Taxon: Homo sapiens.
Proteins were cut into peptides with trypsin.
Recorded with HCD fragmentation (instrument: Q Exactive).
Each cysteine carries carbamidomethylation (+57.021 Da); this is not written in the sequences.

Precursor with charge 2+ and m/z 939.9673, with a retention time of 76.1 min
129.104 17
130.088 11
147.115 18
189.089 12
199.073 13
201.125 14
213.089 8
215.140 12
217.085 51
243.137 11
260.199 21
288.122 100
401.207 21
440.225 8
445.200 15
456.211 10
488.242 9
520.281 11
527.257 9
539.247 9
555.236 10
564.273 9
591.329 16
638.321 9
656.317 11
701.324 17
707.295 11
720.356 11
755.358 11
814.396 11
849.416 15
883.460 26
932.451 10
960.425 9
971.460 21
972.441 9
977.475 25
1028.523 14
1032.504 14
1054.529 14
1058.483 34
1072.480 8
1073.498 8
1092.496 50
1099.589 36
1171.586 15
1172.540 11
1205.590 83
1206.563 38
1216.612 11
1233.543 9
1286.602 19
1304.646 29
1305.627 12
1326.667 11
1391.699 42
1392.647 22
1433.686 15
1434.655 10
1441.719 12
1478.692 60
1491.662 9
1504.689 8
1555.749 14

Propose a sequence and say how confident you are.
{"SEALSSVLDQEEAMEIK": "near certain"}

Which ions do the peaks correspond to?
147.12: y1 | 260.20: y2 | 520.28: y4 | 591.33: y5 | 720.36: y6 | 849.42: y7 | 977.48: y8 | 1092.50: y9 | 1205.59: y10 | 1304.65: y11 | 1391.70: y12 | 1478.69: y13 | 217.09: b2 | 288.12: b3 | 401.21: b4 | 488.24: b5 | 129.10: y1-H2O | 130.09: y1-NH3 | 960.43: y8-NH3 | 199.07: b2-H2O | 656.32: b7-H2O | 189.09: a2 | 201.13: int. LS | 215.14: int. EI-CO | 243.14: int. EI

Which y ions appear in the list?
y1, y2, y4, y5, y6, y7, y8, y9, y10, y11, y12 and y13.

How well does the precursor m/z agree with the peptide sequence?
The theoretical m/z is 939.9537, which gives an error of +14.5 ppm.

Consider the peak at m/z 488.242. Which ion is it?
m/z 488.242 is b5: the first 5 residues (SEALS), charge 1+.

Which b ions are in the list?
b2, b3, b4 and b5.